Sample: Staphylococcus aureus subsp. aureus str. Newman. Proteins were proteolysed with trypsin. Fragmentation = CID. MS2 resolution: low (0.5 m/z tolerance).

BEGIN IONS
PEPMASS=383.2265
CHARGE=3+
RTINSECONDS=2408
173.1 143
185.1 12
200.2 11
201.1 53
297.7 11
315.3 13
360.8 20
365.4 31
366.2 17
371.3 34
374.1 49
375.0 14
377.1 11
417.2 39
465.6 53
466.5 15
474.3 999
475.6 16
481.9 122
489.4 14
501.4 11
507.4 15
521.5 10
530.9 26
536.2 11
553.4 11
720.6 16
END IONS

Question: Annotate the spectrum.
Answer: y7^2+ 417.2, y8^2+ +N 474.3, y9^2+ +I 530.9, b2 +SI 201.1, y8-H2O^2+ 465.6, a2 173.1

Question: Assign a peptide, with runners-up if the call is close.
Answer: SININVDTK(+8.01)K(+8.01) [99%]